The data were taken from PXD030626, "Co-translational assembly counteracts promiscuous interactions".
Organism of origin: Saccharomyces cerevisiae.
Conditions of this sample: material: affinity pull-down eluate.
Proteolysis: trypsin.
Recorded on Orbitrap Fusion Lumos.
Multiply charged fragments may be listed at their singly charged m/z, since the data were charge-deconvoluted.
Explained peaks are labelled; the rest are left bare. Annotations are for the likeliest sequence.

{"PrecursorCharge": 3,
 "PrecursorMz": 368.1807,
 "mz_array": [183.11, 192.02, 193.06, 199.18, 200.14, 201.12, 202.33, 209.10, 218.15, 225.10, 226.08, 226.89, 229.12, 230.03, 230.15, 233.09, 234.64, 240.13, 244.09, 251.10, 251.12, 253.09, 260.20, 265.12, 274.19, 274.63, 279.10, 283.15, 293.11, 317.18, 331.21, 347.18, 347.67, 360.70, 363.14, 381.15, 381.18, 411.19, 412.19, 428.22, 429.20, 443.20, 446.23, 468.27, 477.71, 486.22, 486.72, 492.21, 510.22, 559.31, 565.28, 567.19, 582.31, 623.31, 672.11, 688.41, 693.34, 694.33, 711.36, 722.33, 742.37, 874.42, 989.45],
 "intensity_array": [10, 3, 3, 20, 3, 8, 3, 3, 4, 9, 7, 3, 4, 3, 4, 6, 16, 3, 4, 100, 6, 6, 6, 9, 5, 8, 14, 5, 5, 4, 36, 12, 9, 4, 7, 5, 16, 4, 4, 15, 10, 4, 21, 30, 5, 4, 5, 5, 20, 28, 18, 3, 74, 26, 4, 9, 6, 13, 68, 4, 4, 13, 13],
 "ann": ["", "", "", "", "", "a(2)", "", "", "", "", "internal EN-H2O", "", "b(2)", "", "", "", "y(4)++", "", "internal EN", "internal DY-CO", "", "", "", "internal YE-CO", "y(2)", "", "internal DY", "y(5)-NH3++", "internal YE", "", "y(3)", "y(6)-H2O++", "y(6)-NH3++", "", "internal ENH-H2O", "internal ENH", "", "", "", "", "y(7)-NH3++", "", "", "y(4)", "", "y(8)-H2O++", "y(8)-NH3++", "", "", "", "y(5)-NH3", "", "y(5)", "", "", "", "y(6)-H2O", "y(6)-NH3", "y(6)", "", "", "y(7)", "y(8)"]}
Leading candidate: IDYENHGVR
P(correct): 99%
Molecular formula: C47H71N15O16
Calculated mass: 1101.5203 Da
Precursor mass error: -0.0 ppm
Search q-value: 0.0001
Species: Saccharomyces cerevisiae
Neutral mass: 1101.520 Da
Order not fixed by the main ion series: V8-R9